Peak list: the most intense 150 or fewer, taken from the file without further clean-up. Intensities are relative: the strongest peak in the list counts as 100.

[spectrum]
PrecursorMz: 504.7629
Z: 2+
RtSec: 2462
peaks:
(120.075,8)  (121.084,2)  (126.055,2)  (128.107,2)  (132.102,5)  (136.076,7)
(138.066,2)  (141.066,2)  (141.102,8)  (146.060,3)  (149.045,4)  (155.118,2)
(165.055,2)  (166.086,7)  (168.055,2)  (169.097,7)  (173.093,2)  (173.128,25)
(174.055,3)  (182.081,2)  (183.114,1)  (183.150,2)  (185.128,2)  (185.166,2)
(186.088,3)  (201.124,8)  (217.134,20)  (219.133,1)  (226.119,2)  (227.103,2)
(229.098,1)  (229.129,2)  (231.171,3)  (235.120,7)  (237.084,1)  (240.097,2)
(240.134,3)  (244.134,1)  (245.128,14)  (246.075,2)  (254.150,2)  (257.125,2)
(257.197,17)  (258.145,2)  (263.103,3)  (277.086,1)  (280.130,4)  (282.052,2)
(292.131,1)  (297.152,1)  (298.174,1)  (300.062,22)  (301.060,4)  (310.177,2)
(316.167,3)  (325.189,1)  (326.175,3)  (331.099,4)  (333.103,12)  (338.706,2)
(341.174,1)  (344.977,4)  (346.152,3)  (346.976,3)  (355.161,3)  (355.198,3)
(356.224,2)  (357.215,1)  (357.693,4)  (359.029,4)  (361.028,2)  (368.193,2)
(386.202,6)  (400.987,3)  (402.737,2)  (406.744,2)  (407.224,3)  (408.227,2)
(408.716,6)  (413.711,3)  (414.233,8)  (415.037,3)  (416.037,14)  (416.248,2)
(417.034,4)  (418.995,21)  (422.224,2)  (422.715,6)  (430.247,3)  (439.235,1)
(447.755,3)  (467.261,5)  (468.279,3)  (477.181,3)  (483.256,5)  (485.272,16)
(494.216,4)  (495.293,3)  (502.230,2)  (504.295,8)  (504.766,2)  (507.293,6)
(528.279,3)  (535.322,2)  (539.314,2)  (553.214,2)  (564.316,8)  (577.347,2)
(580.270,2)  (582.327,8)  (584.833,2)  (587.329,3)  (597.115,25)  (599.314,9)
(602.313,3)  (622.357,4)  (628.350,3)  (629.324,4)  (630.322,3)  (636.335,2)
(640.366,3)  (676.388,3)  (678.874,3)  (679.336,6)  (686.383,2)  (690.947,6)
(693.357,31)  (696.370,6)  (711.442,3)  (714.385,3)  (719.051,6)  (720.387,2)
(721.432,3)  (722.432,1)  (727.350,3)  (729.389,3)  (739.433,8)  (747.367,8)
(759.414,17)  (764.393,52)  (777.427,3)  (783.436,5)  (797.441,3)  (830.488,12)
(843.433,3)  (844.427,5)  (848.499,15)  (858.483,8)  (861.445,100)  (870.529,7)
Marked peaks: 166.086 y1 | 280.130 y2 | 507.293 y4 | 254.150 y4 2+ | 636.335 y5 | 693.357 y6 | 764.393 y7 | 861.445 y8 | 245.128 b2 | 316.167 b3 | 502.230 b5 | 729.389 b7 | 843.433 b8 | 422.224 b8 2+ | 263.103 y2-NH3 | 747.367 y7-NH3 | 844.427 y8-NH3 | 422.715 y8-NH3 2+ | 413.711 b8-NH3 2+ | 217.134 a2 | 226.119 int(PAG) | 355.161 int(PAGE) | 357.215 int(EKV) | 386.202 int(AGEK) | 414.233 int(GEKV) | 483.256 int(PAGEK) | 582.327 int(PAGEKV)
Candidates:
#1 FPAGEKVNF, secure, 99%
Modifications: none
Chemical formula: C48H69N11O13
Theoretical neutral mass: 1007.5076 Da
Share of listed intensity explained: 36%
Bond coverage: 7 of 8
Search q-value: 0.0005
Order taken from the database: K6-V7

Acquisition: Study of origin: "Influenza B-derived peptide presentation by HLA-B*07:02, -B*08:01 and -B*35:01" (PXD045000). The sample comes from Homo sapiens. Sample conditions: strain: C1R.B*35:01; material: B-lymphoblastoid cells; genotype: transfected with HLA-B*35:01; treatment: uninfected; extract: HLA class I peptides immunopurified with W6/32 antibody; fraction: pool 7. Protease digestion: not performed. What were the spectra measured on? Q Exactive.